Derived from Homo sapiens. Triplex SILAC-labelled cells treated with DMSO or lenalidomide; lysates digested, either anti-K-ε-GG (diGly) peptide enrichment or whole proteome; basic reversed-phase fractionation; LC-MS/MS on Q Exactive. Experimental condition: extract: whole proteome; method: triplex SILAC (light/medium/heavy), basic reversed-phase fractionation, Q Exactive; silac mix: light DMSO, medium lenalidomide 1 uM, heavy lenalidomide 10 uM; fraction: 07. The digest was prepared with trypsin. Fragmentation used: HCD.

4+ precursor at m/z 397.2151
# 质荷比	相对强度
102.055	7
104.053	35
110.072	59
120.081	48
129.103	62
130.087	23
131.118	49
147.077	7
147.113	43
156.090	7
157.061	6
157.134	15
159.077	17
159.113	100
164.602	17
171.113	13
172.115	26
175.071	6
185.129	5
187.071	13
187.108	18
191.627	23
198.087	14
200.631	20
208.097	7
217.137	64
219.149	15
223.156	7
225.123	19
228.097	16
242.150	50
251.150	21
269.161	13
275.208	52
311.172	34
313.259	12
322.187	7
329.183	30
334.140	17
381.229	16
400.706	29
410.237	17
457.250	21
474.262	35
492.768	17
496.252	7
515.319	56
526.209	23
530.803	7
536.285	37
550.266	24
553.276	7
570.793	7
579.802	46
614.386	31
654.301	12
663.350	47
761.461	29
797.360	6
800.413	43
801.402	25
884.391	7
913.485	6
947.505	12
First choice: LQSVSSAIHLC[+57.0215]DKK
Conf.: 99%
Calculated monoisotopic mass: 1584.8294 Da
Error: +1.2 ppm
From protein: Receptor-interacting serine/threonine-protein kinase 2 (RIPK2, O43353)
Ions assigned:
y1	147.113
y2	275.208
y4	550.266
y5	663.350
y6	800.413
y6^2	400.706
y7	913.485
y7^2	457.250
y8^2	492.768
y9^2	536.285
y10^2	579.802
b2	242.150
b3	329.183
y1-H2O	129.103
y1-NH3	130.087
y3-NH3^2	187.108
y10-H2O^2	570.793
b2-NH3	225.123
b3-H2O	311.172
b4-H2O	410.237
int AIH	322.187
int HLC[+57.0215]D	526.209
imm. H	110.072